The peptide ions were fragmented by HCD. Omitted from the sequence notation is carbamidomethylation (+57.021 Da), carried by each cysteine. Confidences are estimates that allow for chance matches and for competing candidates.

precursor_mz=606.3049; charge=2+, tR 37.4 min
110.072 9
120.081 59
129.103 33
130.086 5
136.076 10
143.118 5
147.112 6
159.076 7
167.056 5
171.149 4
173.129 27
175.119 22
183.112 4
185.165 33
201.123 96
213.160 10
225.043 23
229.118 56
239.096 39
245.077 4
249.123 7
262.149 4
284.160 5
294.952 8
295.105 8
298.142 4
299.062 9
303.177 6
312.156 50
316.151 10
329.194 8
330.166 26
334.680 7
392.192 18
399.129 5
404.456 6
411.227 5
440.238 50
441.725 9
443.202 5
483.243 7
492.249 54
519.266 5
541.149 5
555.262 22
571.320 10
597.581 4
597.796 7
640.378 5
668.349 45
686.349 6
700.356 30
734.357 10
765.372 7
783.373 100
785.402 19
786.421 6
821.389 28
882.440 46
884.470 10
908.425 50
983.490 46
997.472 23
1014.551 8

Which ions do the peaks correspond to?
110.072 imm H, 175.119 y1, 201.123 a2, 229.118 b2, 298.142 int(TVD-H2O), 303.177 y2, 312.156 b3-H2O, 316.151 int(TVD), 330.166 b3, 334.680 y5²⁺, 392.192 y6²⁺, 411.227 b4-H2O, 440.238 y3, 441.725 y7²⁺, 483.243 y8-H2O²⁺, 492.249 y8²⁺, 555.262 y4, 597.796 prec-NH3²⁺, 668.349 y5, 765.372 y6-H2O, 783.373 y6, 882.440 y7, 983.490 y8

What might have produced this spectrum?
1) DLTVDLDHQR (99%)

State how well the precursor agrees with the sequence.
Calculated m/z: 606.3044; error: +0.9 ppm.